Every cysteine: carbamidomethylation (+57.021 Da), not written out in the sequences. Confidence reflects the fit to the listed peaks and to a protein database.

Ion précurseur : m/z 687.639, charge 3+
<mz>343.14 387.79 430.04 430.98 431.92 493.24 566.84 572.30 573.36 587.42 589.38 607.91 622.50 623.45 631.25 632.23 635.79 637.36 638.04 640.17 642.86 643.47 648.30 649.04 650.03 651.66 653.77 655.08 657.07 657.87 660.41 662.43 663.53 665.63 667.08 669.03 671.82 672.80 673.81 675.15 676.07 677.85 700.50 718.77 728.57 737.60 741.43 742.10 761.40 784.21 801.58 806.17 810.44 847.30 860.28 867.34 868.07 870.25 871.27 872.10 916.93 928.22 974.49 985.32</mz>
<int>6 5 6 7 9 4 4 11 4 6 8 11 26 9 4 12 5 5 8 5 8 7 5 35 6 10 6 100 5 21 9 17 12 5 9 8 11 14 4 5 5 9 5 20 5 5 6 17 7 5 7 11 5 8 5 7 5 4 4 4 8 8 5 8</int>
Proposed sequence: LDNVS[+79.9663]HTPSS[+79.9663]YIETLPK
Conf.: less likely
Other contenders: LDNVS[+79.9663]HTPS[+79.9663]SYIETLPK (less likely); LDNVSHT[+79.9663]PSS[+79.9663]YIETLPK (less likely); LDNVSHT[+79.9663]PS[+79.9663]SYIETLPK (less likely)
The peaks do not settle the modification site.
Source protein: Nucleosome assembly protein 1-like 4 (Nap1l4, Q78ZA7)
Explained peaks (best match): 343.14 -> b3, 587.42 -> y5, 607.91 -> y10(2+), 632.23 -> b11-98(2+), 648.30 -> b6-98, 655.08 -> parent-98(3+), 677.85 -> y12-98(2+), 700.50 -> y6, 761.40 -> y13-98(2+), 810.44 -> y13(2+), 847.30 -> b7, 868.07 -> y15-98(2+), 916.93 -> y15(2+), 974.49 -> y16(2+)

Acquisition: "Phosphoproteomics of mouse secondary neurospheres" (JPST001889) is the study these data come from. The sample was taken from Mus musculus. Sample conditions: material: secondary neurospheres (neural stem cells). The proteins underwent trypsin digestion. Acquisition was done on LTQ Orbitrap. Expect fragment mass errors of up to 0.5 m/z.